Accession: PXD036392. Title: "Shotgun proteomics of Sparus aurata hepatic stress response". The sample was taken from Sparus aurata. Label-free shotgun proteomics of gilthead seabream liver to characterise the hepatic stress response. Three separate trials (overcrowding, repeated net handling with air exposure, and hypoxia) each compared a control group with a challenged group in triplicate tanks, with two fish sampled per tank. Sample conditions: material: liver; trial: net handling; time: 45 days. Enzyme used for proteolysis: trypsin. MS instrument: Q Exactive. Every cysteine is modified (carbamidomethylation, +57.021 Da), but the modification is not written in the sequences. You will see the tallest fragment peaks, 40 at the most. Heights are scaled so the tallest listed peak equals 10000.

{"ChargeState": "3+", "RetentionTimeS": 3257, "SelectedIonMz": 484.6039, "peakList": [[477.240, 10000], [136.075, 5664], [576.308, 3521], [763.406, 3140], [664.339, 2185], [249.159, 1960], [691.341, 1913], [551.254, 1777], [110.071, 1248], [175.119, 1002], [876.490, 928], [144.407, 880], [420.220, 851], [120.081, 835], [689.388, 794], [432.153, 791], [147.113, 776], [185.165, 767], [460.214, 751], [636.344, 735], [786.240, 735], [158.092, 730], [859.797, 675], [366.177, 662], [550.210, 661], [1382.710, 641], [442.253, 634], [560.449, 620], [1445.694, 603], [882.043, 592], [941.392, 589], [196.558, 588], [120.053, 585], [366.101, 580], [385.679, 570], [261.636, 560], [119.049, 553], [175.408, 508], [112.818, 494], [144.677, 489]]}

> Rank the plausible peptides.
GQIHDIVLVGGSTR (prob. 99%)

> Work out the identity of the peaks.
- 110.071: imm. H
- 158.092: a2
- 175.119: y1
- 366.177: internal IHD
- 420.220: y4
- 460.214: y5-NH3
- 477.240: y5
- 551.254: b5
- 576.308: y6
- 636.344: a6
- 664.339: b6
- 689.388: y7
- 763.406: b7
- 876.490: b8

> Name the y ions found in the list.
y1, y4, y5, y6 and y7.

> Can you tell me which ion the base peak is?
It is y5 at m/z 477.240: the last 5 residues (GGSTR), charge 1+.

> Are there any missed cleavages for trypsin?
Zero missed sites.